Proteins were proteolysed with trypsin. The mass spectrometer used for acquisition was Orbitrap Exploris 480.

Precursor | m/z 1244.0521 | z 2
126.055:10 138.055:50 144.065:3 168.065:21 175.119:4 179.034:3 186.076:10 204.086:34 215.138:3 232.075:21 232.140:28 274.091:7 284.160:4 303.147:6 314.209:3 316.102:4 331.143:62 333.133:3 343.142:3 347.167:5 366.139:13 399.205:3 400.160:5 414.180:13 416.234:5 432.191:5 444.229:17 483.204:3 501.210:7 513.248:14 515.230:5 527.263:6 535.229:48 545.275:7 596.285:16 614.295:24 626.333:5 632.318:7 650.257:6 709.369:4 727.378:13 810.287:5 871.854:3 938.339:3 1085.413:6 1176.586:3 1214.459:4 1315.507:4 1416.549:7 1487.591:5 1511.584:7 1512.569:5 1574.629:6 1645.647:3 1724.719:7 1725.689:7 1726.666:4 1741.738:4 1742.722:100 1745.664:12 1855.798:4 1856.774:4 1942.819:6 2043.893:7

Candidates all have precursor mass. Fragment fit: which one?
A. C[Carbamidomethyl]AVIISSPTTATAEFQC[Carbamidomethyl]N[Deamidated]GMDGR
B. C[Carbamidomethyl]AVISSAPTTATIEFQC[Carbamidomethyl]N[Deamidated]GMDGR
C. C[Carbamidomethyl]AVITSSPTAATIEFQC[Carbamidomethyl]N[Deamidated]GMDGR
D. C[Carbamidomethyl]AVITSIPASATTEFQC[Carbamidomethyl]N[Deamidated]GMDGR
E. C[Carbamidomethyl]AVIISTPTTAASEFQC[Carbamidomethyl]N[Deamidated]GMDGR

D (C[Carbamidomethyl]AVITSIPASATTEFQC[Carbamidomethyl]N[Deamidated]GMDGR).

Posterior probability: 99%
Matched peaks: 1742.722: y16, 331.143: b3, 535.229: y5, 232.140: y2, 614.295: b6-H2O, 232.075: b2, 444.229: b4, 727.378: b7-H2O, 1725.689: y16-NH3, 545.275: b5, 2043.893: y19, 1416.549: y12, 527.263: b5-H2O, 1085.413: y9, 1942.819: y18, 650.257: y6, 303.147: a3, 1574.629: y14, 810.287: y7, 347.167: y3, 416.234: a4, 1487.591: y13, 1855.798: y17, 1315.507: y11, 1214.459: y10, 175.119: y1, 871.854: y16++, 1645.647: y15, 938.339: y8, 215.138: int IT, 314.209: int VIT